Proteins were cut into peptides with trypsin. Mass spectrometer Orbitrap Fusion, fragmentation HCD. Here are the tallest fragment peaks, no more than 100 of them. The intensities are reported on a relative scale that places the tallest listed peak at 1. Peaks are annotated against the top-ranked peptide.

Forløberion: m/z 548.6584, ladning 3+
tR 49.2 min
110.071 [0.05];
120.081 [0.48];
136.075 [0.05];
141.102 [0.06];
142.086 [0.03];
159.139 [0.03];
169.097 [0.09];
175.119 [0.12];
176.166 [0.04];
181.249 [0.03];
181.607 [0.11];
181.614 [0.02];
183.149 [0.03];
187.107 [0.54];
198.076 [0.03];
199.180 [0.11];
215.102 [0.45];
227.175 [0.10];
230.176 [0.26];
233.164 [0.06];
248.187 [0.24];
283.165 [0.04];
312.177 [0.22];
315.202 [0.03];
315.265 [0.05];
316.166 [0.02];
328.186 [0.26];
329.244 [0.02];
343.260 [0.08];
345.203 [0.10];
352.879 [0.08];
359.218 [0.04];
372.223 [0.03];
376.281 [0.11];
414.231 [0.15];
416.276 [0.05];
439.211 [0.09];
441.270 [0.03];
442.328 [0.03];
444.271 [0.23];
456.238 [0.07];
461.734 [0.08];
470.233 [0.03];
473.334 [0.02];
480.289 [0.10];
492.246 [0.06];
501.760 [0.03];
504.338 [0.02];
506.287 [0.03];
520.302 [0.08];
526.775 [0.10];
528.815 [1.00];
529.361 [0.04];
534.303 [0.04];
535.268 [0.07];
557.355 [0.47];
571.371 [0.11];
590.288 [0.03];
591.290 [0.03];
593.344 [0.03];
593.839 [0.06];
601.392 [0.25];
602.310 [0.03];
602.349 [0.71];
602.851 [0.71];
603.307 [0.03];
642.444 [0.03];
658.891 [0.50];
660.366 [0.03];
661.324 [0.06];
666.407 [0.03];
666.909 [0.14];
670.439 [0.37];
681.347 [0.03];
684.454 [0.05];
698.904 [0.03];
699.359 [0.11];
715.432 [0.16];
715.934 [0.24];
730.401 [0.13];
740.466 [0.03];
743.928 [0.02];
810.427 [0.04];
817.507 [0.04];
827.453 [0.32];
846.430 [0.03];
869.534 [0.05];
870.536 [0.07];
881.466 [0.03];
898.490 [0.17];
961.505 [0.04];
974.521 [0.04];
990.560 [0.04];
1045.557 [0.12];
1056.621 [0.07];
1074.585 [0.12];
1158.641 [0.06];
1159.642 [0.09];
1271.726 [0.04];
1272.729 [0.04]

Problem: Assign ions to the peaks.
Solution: y1 +K[TMT6plex] (376.281); y2 +Q (504.338); y3 +P (601.392); y6^2 +AMR (480.289); y7 +P (1056.621); y7^2 (528.815); y8^2 +F (602.349); y9^2 +L (658.891); y10^2 +I (715.432); b2 +DV (215.102); b3 +I (328.186); b4 +L (441.270); y4-NH3 (740.466); y7-NH3^2 (520.302); y8-NH3^2 (593.839); a2 (187.107); int. FPA (316.166); int. PAMR (456.238); imm. F (120.081); y8^2 M+1 (602.851); y10^2 M+1 (715.934)

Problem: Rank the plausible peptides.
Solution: DVILFPAMRPQK[TMT6plex] (very high)

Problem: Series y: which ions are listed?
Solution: y1, y2, y3, y6, y7, y8, y9 and y10.

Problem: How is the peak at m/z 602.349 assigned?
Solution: For m/z 602.349, the assignment is y8^2: the last 8 residues (FPAMRPQK), charge 2+.

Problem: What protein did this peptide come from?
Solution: Lysine--tRNA ligase, heat inducible (lysU, P0A8N6), residues 494 to 505.